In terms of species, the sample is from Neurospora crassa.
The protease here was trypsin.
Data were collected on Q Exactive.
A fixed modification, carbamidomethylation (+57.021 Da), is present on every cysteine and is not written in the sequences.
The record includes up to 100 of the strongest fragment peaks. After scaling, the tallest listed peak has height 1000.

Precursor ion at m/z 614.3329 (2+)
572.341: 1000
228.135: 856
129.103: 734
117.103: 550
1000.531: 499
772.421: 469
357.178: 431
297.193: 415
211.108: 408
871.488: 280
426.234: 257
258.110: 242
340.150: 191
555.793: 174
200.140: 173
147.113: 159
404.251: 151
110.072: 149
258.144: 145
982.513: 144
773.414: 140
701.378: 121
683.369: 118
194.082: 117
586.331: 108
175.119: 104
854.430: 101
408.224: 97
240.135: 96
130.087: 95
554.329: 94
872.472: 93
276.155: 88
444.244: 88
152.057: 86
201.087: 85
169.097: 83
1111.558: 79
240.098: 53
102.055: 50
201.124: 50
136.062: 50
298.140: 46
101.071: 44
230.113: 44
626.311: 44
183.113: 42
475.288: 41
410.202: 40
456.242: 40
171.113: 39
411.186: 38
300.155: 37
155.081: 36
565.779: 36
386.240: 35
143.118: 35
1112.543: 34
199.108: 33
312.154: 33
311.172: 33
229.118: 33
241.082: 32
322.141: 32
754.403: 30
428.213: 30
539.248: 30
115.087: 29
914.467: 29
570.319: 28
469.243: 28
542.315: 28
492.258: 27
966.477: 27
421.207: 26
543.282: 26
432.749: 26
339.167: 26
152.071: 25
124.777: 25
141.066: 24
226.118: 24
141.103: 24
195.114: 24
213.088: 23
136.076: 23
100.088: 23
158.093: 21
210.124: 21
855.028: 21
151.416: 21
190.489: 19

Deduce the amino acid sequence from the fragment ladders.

From precursor m/z 614.3329 and charge 2+, the neutral mass comes to 1226.651 Da.

The y series goes from the C-terminus, and its starting value is water plus a proton (19.018):
y1 147.113: +128.095 = K
y2 276.155: +129.042 = E
y3 404.251: +128.096 = K
y4 475.288: +71.037 = A
y5 572.341: +97.053 = P
y6 701.378: +129.037 = E
y7 772.421: +71.043 = A
y8 871.488: +99.067 = V
y9 1000.531: +129.043 = E
Gap from the last y ion to MH+: 227.13 = possibly A + R, or L/I + N, or Q + V (order not shown)

Series: b; read from: N-terminus; start: a proton (1.007):
b2 228.135: +227.128 = possibly A + R, or L/I + N, or Q + V (order not shown)
b3 357.178: +129.043 = E
b4 456.242: +99.064 = V

These singly charged ions give only part of the sequence: [227.128]EVAEPAKEK.

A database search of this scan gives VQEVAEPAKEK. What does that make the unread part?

Gap 227.128 -> VQ (227.127)
The whole peptide comes to 1226.651 Da, against 1226.651 measured.

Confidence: 0.99
Interpreted peaks: 147.113 y1 | 276.155 y2 | 404.251 y3 | 475.288 y4 | 572.341 y5 | 701.378 y6 | 772.421 y7 | 871.488 y8 | 1000.531 y9 | 228.135 b2 | 357.178 b3 | 456.242 b4 | 129.103 y1-H2O | 130.087 y1-NH3 | 258.144 y2-H2O | 386.240 y3-H2O | 554.329 y5-H2O | 683.369 y6-H2O | 754.403 y7-H2O | 982.513 y9-H2O | 492.258 y9-NH3++ | 1111.558 y10-NH3 | 555.793 y10-H2O++ | 210.124 b2-H2O | 211.108 b2-NH3 | 339.167 b3-H2O | 340.150 b3-NH3 | 200.140 a2 | 141.103 int(PA-CO) | 143.118 int(VA-CO) | 169.097 int(PA) | 171.113 int(VA) | 201.087 int(AE) | 201.124 int(EV-CO) | 229.118 int(EV) | 230.113 int(QE-CO) | 240.098 int(QE-H2O) | 258.110 int(QE) | 297.193 int(PAK) | 298.140 int(AEP) | 300.155 int(EVA) | 426.234 int(EPAK) | 428.213 int(QEVA) | 101.071 imm Q | 102.055 imm E